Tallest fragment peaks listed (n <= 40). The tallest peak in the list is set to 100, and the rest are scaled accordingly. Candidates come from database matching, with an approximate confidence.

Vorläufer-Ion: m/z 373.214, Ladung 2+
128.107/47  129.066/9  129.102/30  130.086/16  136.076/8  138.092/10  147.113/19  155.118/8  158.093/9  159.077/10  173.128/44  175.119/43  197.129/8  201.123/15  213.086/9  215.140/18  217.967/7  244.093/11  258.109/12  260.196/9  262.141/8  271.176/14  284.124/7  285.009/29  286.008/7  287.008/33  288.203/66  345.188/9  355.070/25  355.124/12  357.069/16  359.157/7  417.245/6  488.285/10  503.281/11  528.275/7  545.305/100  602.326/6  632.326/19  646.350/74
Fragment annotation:
* 175.119 = y1 +R
* 288.203 = y2 +I
* 417.245 = y3 +E
* 488.285 = y4 +A
* 545.305 = y5 +G
* 646.350 = y6 +T
* 201.123 = b2 +VT
* 158.093 = y1-NH3
* 271.176 = y2-NH3
* 528.275 = y5-NH3
* 173.128 = a2
* 129.066 = internal-GA
* 159.077 = internal-TG
* 258.109 = internal-GAE
* 359.157 = internal-TGAE
Best hit: VTGAEIR
Reliability: near certain, 99%
Monoisotopic mass: 744.4130 Da
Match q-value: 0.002
Protein: Acetyl-CoA carboxylase (CUT6, A0A9P8NP38)
Species: Aspergillus fumigatus
Precursor neutral mass: 744.413 Da

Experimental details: The sample under study is from Aspergillus fumigatus CEA10. Sample conditions: strain: CEA10; extract: SDS buffer extract. Proteins were cut into peptides with trypsin. The instrument used was Q Exactive HF.